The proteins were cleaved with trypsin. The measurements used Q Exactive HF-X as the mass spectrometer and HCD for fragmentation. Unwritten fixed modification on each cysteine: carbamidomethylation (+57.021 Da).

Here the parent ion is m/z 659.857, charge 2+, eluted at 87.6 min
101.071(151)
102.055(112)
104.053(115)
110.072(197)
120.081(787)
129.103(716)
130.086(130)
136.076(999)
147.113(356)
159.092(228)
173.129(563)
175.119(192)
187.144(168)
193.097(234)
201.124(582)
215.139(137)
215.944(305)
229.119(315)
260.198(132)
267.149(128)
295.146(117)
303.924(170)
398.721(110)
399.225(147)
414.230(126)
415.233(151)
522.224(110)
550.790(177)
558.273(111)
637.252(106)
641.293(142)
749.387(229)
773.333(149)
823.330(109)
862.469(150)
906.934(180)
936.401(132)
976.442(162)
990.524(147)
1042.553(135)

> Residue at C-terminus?
Residue: lysine (K).

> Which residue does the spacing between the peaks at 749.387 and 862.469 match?
Subtraction gives 113.082, which matches the residue mass of leucine or isoleucine (L/I) (113.084).

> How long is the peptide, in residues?
11 residues.

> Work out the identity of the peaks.
immonium Q (101.071), immonium E (102.055), y1-H2O (129.103), y1-NH3 (130.086), y1 (147.113), immonium W (159.092), a2 (173.129), b2 (201.124), y2 (260.198), y9-H2O^2 (550.790), y6 (749.387), y7 (862.469), y8 (990.524)

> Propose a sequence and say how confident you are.
SIQQLSESWLK
Est. probability: 0.99

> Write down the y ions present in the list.
y1, y2, y6, y7 and y8.

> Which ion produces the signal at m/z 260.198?
You are looking at y2 at m/z 260.198, which corresponds to the last 2 residues (LK), charge 1+.